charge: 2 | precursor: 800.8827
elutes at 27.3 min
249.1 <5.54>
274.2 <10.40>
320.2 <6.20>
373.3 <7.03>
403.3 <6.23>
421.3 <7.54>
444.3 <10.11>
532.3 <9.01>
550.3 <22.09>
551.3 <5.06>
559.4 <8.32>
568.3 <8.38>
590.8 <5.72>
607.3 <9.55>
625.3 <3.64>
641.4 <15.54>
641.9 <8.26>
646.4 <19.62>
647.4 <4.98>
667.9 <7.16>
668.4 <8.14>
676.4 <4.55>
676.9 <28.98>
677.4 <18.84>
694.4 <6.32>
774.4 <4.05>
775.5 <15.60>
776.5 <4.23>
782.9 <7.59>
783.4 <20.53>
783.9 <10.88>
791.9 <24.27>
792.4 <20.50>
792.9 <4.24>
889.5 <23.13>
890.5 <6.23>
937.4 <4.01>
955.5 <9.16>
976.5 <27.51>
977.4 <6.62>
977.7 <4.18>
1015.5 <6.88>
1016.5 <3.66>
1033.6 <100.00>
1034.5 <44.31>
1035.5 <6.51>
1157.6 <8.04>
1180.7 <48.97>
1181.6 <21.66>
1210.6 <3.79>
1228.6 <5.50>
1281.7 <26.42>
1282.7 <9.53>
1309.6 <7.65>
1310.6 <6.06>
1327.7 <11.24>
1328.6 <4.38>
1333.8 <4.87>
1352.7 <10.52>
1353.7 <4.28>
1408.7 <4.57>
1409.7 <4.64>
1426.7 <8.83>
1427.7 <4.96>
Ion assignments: {"b2": 249.1, "y2": 274.2, "b3": 320.2, "y3": 373.3, "b4-18": 403.3, "b4": 421.3, "y4": 444.3, "b5-18": 550.3, "y5": 559.4, "b5": 568.3, "y11^2": 590.8, "b6-18": 607.3, "b6": 625.3, "y12^2": 641.4, "y6": 646.4, "y6 13C": 647.4, "y13-18^2": 667.9, "y13^2": 676.9, "b7-18": 694.4, "y7": 775.5, "y7 13C": 776.5, "parent-18^2": 791.9, "y8": 889.5, "y8 13C": 890.5, "b9-18": 937.4, "b9": 955.5, "y9": 976.5, "y9 13C": 977.4, "y10-18": 1015.5, "y10": 1033.6, "y10 13C": 1034.5, "b11": 1157.6, "y11": 1180.7, "y11 13C": 1181.6, "b12-18": 1210.6, "b12": 1228.6, "y12": 1281.7, "y12 13C": 1282.7, "b13-18": 1309.6, "b13": 1327.7, "b13 13C": 1328.6, "y13": 1352.7, "y13 13C": 1353.7, "b14-18": 1408.7, "b14-17": 1409.7, "b14": 1426.7, "b14 13C": 1427.7}
Candidates: {"TFATFGSNESDAVVR": "near certain"}
Mods: none
Molecular formula: C69H105N19O25
Calculated mass: 1599.7529 Da
Error: -1.3 ppm
Matched intensity: 82%
Bond coverage: 13 of 14
Protein's organism: Bifidobacterium longum
Measured neutral mass: 1599.751 Da
Order not shown by the fragments: T1-F2

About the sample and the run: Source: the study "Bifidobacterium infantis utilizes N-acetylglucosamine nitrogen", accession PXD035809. Species in the dataset: Bifidobacterium longum subsp. infantis and Bifidobacterium longum subsp. infantis ATCC 15697 = JCM 1222 = DSM 20088. Experimental condition: strain: ATCC 15697 (UMA 272); material: cells; medium: modified MRS with L-cysteine 0.03% only; time: mid-exponential phase. Cleavage enzyme: trypsin. The spectra were recorded on Orbitrap Fusion. Fragment m/z values are accurate only to about 0.5.